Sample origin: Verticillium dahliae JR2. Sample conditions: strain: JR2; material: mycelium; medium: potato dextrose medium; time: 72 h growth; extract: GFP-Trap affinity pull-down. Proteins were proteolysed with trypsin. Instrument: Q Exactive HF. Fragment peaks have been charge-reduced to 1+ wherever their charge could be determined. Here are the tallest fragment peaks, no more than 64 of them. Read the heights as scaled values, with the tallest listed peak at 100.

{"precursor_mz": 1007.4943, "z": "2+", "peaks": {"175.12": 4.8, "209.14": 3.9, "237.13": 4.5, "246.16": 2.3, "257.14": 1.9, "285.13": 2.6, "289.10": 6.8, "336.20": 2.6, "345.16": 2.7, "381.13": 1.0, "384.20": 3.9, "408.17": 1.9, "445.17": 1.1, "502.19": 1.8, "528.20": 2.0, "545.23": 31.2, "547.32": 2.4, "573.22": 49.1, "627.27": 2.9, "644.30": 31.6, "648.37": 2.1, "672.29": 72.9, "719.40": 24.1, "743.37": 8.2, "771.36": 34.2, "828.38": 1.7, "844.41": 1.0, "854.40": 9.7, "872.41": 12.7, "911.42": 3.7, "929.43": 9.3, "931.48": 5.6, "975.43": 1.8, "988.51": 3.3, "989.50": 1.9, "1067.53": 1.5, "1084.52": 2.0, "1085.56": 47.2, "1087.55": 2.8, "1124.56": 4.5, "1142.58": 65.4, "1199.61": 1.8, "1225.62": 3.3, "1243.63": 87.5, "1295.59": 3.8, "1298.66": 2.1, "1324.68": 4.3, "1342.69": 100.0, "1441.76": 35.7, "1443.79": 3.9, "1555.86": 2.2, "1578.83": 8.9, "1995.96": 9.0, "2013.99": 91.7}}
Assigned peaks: y1 +R at 175.12; y2 +A at 246.16; y5 +STI at 547.32; y6 +T at 648.37; y7 +A at 719.40; y9 +PD at 931.48; y10 +G at 988.51; y11 +P at 1085.56; y12 +G at 1142.58; y13 +T at 1243.63; y14 +V at 1342.69; y15 +V at 1441.76; y16 +H at 1578.83; b3 +AGC(cam) at 289.10; b5 +FH at 573.22; b6 +V at 672.29; b7 +V at 771.36; b8 +T at 872.41; b9 +G at 929.43; b13 at 1295.59; b17 2+ at 828.38; y12-H2O at 1124.56; y13-H2O at 1225.62; y14-H2O at 1324.68; b8-H2O at 854.40; b9-H2O at 911.42; a5 at 545.23; a6 at 644.30; a7 at 743.37; a8 at 844.41; p at 2013.99; int. HV-CO at 209.14; int. HV at 237.13; int. FH-CO at 257.14; int. FH at 285.13; int. HVV at 336.20; int. FHV at 384.20; int. C(cam)FH at 445.17; int. GC(cam)FH at 502.19
Candidate sequences: {"AGC(cam)FHVVTGPGPDATSTIAR": 0.99}
Mods: carbamidomethylation on C3
Monoisotopic mass: 2012.9738 Da
Error: +0.1 ppm
Share of listed intensity explained: 95%
Bonds covered: 15 of 19
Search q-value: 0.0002
Observed mass: 2012.974 Da
Residues whose order the peaks leave open: A1-C3, P12-D13, S16-T17